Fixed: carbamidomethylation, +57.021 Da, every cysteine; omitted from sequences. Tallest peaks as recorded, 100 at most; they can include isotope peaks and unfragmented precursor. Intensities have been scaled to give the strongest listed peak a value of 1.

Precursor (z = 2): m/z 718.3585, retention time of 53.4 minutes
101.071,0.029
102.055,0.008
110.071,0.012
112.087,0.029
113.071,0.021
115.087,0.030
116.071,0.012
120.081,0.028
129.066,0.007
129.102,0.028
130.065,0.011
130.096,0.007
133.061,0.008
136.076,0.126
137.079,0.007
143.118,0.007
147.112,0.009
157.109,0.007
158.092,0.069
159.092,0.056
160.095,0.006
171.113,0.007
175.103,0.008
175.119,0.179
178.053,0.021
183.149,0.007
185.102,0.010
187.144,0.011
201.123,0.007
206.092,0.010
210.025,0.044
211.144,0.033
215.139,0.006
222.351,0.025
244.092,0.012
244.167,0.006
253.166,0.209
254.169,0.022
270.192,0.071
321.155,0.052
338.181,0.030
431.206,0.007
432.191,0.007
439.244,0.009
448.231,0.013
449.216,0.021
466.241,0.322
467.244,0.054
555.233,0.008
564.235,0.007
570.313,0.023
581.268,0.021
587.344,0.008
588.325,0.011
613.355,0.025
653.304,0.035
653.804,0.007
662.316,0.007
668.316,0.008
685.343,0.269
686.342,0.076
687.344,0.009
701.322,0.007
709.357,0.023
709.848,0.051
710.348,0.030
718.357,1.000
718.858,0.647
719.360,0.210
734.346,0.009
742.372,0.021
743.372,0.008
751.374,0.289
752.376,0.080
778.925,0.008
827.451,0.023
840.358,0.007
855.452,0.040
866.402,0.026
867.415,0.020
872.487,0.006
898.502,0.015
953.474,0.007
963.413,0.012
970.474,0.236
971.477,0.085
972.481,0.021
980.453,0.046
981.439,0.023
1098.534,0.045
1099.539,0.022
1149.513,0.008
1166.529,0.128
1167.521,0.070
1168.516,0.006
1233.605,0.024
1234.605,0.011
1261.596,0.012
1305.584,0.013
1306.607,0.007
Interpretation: IRWNDGLDQYR, 0.99
Modified residues: none
Elemental formula: C63H94N20O19
Monoisotopic mass: 1434.7004 Da
Error: +1.4 ppm
Matched intensity: 87%
Source protein: Bifunctional 3'-phosphoadenosine 5'-phosphosulfate synthase 2 (PAPSS2, O95340)
Location: 377-387
Taxon: Homo sapiens
Measured neutral mass: 1434.702 Da
Residues the ladder does not order: I1-R2, W3-N4, G6-L7
Matched peaks:
718.357  p^2
718.858  p^2 M+1
466.241  y3
751.374  y6
685.343  b5
970.474  b8
719.360  p^2 M+2
253.166  b2-NH3
175.119  y1
1166.529  y9
136.076  immonium Y
971.477  b8 M+1
752.376  y6 M+1
686.342  b5 M+1
270.192  b2
158.092  y1-NH3
159.092  immonium W
467.244  y3 M+1
321.155  y2-NH3
709.848  p-NH3^2
1098.534  b9
855.452  b7
653.304  y10-NH3^2
338.181  y2
710.348  p-NH3^2 M+1
112.087  immonium R-NH3
101.071  immonium Q
866.402  y7
1233.605  a10
570.313  b4
709.357  p-H2O^2
827.451  a7
254.169  b2-NH3 M+1
1099.539  b9 M+1
449.216  y3-NH3
581.268  y4
972.481  b8 M+2
448.231  y3-H2O
1261.596  b10
244.092  int(DQ)
963.413  y8-NH3
1234.605  a10 M+1
439.244  b3-NH3
734.346  y6-NH3
687.344  b5 M+2
668.316  b5-NH3
171.113  int(GL)
653.804  y10-NH3^2 M+1
157.109  y1-H2O
143.118  int(GL-CO)
137.079  immonium Y M+1
160.095  immonium W M+1

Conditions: Taxon: Homo sapiens. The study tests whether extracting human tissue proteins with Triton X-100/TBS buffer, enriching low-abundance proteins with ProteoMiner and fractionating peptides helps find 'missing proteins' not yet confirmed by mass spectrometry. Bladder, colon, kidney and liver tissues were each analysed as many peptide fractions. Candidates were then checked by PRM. Recorded for this sample: material: colon tissue; method: LC-MS/MS, Q Exactive HF. The digestion used trypsin. MS2 fragmentation method: HCD.